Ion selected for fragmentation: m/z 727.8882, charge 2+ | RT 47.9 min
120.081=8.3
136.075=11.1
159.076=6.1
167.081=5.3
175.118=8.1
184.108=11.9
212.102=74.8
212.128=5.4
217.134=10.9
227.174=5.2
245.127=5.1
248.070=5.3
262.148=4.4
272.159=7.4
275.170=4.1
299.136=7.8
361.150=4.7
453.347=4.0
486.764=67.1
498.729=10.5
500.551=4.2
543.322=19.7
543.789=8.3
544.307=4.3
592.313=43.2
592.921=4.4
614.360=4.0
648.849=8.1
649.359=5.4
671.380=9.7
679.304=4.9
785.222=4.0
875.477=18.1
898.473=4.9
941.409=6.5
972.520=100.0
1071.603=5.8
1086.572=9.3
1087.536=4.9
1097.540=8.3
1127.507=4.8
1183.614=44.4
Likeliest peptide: SAIPNPFGGAPALSR, 99%
Explained intensity: 79%; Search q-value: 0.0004; Order not fixed by the main ion series: S1-A2, F7-G8, P11-L13
Matched peaks: [(120.081, "imm F"), (159.076, "b2"), (175.118, "y1"), (184.108, "internal-PN-CO"), (212.102, "internal-PN"), (217.134, "internal-PF-CO"), (245.127, "internal-PF"), (262.148, "y2"), (272.159, "b3"), (486.764, "y10++"), (543.322, "y5"), (543.789, "y11++"), (592.313, "y12++"), (614.360, "y6"), (648.849, "y13++"), (671.380, "y7"), (875.477, "y9"), (972.520, "y10"), (1086.572, "y11"), (1183.614, "y12")]

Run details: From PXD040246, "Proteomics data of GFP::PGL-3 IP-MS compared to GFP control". Taxon: Caenorhabditis elegans. The sample: material: embryos; treatment: heat stress (26 °C); extract: GFP-Trap immunoprecipitation. Digestion enzyme: trypsin. Recorded with HCD fragmentation (instrument: Orbitrap Exploris 480).